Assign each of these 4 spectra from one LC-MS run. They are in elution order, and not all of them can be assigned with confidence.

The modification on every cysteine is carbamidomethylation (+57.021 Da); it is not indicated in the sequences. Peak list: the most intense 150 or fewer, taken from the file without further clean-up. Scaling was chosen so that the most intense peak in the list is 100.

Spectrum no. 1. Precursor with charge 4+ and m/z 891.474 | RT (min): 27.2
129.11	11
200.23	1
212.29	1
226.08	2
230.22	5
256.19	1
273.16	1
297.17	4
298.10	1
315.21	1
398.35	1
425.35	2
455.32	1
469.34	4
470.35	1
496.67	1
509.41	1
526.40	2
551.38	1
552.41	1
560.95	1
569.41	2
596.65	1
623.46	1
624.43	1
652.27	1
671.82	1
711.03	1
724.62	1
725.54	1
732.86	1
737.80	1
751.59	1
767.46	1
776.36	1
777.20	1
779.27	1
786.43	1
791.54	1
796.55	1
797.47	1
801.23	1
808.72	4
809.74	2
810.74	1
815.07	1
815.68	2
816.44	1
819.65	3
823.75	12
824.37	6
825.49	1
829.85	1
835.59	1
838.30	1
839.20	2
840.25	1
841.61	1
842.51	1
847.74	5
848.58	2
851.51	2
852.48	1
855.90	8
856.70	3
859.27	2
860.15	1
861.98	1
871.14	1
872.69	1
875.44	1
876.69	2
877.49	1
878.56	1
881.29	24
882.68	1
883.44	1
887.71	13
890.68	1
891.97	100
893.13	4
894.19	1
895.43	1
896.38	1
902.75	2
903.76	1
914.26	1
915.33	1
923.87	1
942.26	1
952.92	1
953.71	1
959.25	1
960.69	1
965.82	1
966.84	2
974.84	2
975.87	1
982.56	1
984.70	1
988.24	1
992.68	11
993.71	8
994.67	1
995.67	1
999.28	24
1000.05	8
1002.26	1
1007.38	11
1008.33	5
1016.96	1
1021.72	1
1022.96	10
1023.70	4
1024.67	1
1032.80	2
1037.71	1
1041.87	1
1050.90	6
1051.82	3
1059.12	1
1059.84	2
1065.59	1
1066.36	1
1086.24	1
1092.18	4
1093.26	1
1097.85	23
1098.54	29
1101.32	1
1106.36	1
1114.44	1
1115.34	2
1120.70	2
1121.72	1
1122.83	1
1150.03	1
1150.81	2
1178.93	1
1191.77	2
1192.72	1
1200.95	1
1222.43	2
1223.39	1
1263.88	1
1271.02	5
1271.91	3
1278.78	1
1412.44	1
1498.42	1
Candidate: no confident match
Observed mass: 3561.867 Da

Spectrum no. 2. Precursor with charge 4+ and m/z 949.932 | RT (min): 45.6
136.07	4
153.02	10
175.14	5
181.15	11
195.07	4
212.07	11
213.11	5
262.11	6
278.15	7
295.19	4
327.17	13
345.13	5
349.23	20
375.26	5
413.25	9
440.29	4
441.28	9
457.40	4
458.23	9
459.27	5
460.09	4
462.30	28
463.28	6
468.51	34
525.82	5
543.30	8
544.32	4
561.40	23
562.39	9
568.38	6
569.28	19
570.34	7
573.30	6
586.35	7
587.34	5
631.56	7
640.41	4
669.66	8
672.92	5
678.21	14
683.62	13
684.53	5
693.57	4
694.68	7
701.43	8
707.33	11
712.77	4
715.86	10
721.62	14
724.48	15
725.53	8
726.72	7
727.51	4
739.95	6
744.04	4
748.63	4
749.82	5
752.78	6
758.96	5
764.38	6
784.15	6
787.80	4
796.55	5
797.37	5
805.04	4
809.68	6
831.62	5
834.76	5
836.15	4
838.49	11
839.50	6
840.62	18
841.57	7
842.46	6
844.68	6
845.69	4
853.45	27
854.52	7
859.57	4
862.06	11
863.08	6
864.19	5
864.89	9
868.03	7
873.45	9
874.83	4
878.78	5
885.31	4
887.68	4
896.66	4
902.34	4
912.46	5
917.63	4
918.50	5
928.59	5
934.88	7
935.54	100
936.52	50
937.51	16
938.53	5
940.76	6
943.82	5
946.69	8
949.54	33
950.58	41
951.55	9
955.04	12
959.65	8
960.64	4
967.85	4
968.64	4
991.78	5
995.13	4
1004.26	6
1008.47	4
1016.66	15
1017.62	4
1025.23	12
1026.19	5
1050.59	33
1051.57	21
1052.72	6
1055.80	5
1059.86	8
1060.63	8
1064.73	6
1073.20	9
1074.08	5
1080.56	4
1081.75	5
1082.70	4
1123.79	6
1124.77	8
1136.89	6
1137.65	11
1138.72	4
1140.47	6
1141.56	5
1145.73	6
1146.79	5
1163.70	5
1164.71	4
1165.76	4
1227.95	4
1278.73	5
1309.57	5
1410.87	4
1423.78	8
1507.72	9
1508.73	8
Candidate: unassigned
Observed mass: 3795.699 Da

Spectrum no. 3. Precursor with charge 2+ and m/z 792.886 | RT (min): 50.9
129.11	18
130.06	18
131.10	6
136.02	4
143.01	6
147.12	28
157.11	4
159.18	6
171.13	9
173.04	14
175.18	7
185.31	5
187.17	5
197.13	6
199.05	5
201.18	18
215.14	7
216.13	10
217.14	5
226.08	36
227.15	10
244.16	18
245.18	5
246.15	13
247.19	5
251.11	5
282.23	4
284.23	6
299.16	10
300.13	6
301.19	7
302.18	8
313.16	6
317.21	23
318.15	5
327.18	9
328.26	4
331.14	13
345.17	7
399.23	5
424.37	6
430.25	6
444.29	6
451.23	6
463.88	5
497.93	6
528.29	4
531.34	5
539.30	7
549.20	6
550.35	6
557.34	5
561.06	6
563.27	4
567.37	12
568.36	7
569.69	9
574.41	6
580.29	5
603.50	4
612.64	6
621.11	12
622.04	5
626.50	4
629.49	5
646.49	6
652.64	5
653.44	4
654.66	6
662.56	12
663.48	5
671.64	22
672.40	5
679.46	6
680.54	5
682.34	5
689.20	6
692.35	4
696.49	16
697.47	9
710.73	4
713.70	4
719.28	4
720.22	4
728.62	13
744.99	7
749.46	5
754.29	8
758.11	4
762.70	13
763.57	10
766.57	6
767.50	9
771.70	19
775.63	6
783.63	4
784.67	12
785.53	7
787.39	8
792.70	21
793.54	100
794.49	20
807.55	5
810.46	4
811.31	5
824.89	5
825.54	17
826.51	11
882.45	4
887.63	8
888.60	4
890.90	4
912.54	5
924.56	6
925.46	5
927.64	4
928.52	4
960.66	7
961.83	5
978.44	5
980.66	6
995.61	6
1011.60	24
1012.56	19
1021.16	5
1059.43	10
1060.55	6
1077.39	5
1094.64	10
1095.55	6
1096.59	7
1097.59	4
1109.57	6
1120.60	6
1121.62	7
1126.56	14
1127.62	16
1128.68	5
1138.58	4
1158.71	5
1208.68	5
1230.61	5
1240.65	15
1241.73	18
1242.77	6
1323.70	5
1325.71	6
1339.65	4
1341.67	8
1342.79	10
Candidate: [+43.0058]-SLTNDWEEHLAVK
How sure: 0.85
Formula: C69H105N19O24
Calculated mass: 1583.7580 Da
Share of listed intensity explained: 30%
Observed mass: 1583.757 Da
Matched peaks: 226.08 is b2-H2O; 147.12 is y1; 1011.60 is y8; 317.21 is y3 or a3; 671.64 is y11²⁺; 1012.56 is y8 M+1; 129.11 is y1-H2O; 244.16 is b2; 825.54 is y7; 696.49 is y6; 1240.65 is y10; 1126.56 is y9; 246.15 is y2; 621.11 is y10²⁺; 567.37 is y5; 826.51 is y7 M+1; 216.13 is a2; 327.18 is b3-H2O; 697.47 is y6 M+1; 1341.67 is y11; 345.17 is b3; 550.35 is y5-NH3; 159.18 is imm(W); 574.41 is b5; 430.25 is y4; 1109.57 is y9-NH3; 131.10 is b1; 557.34 is b5-NH3; 1323.70 is y11-H2O; 1339.65 is b11

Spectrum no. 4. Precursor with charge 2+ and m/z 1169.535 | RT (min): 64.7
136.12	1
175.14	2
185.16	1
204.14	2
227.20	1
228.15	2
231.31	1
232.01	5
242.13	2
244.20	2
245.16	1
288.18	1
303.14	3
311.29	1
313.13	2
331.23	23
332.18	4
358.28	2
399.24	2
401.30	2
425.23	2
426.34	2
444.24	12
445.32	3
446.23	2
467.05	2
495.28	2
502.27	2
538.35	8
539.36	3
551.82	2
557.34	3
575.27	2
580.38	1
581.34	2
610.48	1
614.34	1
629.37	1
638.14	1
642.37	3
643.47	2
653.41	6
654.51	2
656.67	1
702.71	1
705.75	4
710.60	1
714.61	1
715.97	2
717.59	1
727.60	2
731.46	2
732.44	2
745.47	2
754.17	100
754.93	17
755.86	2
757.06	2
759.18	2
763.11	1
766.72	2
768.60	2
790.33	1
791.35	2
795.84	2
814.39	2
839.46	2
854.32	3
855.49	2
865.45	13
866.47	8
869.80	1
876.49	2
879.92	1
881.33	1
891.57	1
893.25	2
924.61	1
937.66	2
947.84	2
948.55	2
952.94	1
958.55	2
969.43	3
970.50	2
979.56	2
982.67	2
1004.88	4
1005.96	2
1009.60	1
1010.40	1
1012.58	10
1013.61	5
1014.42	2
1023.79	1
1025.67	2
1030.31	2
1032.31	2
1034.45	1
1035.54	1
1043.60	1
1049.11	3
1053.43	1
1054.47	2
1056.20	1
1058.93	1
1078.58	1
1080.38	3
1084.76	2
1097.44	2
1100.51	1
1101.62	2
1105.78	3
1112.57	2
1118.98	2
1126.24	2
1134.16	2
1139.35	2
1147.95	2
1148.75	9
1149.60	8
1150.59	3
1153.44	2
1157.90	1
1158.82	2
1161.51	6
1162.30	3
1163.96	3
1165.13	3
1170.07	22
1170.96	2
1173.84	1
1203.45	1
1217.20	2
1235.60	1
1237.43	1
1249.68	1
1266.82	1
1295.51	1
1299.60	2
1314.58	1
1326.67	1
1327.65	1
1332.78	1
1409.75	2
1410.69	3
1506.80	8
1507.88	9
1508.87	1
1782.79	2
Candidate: [+43.0058]-GMVLLCDPPYHFPDDLSYR
How sure: 0.90
Formula: C105H152N26O31S2
Calculated mass: 2337.0558 Da
Share of listed intensity explained: 44%
Observed mass: 2337.055 Da
Matched peaks: 754.17 is y12²⁺; 331.23 is b3; 865.45 is y7; 444.24 is b4; 1012.58 is y8; 1507.88 is y12 M+1; 538.35 is y4; 1506.80 is y12; 866.47 is y7 M+1; 653.41 is y5; 232.01 is b2; 1013.61 is y8 M+1; 557.34 is b5; 445.32 is b4 M+1; 303.14 is a3; 175.14 is y1; 654.51 is y5 M+1; 768.60 is y6; 1782.79 is b15-H2O; 426.34 is b4-H2O

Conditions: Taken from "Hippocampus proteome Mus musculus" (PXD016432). Sampled organism(s): Mus musculus. Cleavage enzyme: trypsin. Note that the data were acquired on Orbitrap Fusion ETD with HCD fragmentation. The fragment scans are low resolution (about ±0.5 m/z).